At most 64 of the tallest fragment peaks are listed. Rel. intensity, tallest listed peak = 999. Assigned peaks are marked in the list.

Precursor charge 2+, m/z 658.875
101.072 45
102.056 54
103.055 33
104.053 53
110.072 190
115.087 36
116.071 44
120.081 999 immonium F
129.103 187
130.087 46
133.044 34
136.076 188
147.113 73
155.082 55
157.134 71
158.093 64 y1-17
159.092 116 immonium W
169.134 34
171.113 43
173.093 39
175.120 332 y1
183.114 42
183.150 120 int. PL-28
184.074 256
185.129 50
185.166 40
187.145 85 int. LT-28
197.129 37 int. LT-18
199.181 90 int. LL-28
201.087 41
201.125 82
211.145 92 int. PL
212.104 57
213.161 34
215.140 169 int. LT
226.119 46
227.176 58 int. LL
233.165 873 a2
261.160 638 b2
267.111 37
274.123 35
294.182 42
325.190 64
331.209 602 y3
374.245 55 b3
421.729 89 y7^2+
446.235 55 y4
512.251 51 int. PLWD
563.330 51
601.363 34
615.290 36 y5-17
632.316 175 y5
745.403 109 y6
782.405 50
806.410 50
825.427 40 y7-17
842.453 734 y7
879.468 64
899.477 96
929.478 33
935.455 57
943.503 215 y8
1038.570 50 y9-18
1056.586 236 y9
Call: FLLTPLWDGVR (secure, 99%)
Elemental formula: C64H97N15O15
Cleavages seen: 8 of 10
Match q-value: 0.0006
Precursor neutral mass: 1315.735 Da
Residues the ladder does not order: F1-L2, G9-V10

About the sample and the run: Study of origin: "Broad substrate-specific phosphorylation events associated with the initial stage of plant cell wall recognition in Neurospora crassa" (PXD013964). Sample origin: Neurospora crassa. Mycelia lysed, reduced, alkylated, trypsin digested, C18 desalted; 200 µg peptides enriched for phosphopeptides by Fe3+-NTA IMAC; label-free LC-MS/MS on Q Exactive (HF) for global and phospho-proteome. Sample conditions: strain: FGSC 2489; genotype: wild type; medium: Vogel's salts, pre-grown on 2% sucrose; treatment: D-xylose; dose: 2 mM; time: 2 minute. The enzyme used for digestion was trypsin.